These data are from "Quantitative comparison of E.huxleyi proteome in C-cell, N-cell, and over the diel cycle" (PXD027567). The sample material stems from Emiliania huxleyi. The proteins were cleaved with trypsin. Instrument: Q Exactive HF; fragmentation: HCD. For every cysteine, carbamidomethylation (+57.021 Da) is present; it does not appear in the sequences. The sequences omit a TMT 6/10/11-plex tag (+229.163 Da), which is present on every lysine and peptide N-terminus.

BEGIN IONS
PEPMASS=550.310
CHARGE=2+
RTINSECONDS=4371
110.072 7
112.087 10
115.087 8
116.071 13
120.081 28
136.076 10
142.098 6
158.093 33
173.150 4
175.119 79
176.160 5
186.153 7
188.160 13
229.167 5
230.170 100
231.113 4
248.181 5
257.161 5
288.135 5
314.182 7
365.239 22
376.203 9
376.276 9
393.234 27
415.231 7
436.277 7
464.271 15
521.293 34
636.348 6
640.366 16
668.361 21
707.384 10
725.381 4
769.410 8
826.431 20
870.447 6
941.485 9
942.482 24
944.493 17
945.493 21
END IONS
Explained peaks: 175.119 -> y1 +R | 636.348 -> y6 | 707.384 -> y7 +A | 393.234 -> b1 +Y | 464.271 -> b2 +A | 521.293 -> b3 +G | 668.361 -> b4 +F | 769.410 -> b5 +T | 826.431 -> b6 +G | 158.093 -> y1-NH3 | 257.161 -> y2-NH3 | 314.182 -> y3-NH3 | 415.231 -> y4-NH3 | 365.239 -> a1 | 436.277 -> a2 | 640.366 -> a4 | 112.087 -> imm R-NH3 | 120.081 -> imm F | 136.076 -> imm Y | 230.170 -> tag ion
Rank 1: YAGFTGVR
Probability correct: 99%
Theoretical neutral mass: 1098.6025 Da
Matched intensity: 72%
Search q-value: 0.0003
Source protein: Aminotransferase class I/classII large domain-containing protein (EMIHUDRAFT_456646, R1EUC3)
Position in protein: 262-269
Organism: Emiliania huxleyi
Residues the ladder does not order: none